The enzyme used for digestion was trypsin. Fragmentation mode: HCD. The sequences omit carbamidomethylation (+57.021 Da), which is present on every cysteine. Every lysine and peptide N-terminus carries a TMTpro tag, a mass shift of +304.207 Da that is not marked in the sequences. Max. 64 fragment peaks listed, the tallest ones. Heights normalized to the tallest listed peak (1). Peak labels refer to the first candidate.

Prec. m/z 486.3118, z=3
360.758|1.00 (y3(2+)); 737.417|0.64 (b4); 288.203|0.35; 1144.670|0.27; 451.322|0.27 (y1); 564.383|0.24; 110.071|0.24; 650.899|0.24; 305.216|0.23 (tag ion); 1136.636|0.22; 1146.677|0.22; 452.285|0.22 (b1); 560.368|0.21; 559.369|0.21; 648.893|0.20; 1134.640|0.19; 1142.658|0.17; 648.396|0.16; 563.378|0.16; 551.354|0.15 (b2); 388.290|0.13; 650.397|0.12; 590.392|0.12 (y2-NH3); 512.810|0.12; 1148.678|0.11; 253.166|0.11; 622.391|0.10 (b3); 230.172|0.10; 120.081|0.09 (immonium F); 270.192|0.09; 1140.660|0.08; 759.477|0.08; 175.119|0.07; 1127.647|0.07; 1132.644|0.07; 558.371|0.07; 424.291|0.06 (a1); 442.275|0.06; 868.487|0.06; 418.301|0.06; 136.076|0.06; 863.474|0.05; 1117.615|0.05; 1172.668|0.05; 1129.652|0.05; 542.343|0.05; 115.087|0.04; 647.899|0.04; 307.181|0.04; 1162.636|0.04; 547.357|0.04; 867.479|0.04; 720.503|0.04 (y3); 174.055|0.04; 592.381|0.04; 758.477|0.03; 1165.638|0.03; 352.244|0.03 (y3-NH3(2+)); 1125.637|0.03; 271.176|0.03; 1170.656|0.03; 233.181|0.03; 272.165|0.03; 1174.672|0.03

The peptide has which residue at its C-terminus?
Lysine, written K.

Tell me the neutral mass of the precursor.
By the relation M = (m/z − 1.00728) × 3, M is 1455.914 Da.

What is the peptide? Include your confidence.
FVADLRK
Match probability: 85%
Other possibilities: another sequence or form - 15%

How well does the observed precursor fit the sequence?
The mass error is +5.3 ppm, as the calculated m/z is 486.3092.